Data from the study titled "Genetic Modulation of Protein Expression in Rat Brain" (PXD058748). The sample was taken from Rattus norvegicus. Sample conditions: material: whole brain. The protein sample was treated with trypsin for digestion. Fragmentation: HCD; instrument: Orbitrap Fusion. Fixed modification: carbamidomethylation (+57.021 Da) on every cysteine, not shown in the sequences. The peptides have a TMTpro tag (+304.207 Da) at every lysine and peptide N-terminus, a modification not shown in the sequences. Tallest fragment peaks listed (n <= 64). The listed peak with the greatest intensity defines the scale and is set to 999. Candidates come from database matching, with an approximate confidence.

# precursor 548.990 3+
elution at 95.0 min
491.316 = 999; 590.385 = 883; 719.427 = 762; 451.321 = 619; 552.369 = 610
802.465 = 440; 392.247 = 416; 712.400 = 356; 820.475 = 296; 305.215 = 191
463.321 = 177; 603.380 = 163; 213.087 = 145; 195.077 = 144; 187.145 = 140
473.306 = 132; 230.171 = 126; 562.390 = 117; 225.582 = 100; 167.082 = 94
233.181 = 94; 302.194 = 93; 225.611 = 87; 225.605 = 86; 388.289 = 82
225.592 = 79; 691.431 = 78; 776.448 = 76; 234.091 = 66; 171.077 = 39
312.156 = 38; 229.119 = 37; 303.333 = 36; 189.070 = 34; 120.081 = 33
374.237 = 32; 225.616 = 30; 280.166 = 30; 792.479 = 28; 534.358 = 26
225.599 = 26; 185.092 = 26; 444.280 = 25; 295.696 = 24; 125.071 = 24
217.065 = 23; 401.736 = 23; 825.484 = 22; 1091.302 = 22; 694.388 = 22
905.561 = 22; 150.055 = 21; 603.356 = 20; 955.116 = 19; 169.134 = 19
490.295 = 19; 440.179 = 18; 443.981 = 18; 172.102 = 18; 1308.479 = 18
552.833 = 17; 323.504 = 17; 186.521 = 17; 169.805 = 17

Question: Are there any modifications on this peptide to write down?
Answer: No, nothing to report.

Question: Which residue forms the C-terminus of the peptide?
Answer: Lysine, i.e. K.

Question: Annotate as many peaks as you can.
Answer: y_1 (451.321), y_2 (552.369), y_3 (712.400), y_4 (825.484), b_1 (392.247), b_2 (491.316), b_3 (590.385), b_4 (719.427), b_5 (820.475), y_2-18 (534.358), y_3-18 (694.388), b_2-18 (473.306), b_5-18 (802.465), a_2 (463.321), a_3 (562.390), a_4 (691.431), a_5 (792.479), int. VE (229.119), whole tag (305.215)

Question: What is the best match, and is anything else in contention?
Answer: {"SVVETLCTK": "99%"}

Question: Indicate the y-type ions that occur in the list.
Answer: y1, y2, y3 and y4.

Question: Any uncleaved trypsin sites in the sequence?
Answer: None were missed.

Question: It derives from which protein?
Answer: Inositol polyphosphate-5-phosphatase A (Inpp5a, D3ZZX1), residues 241 to 249.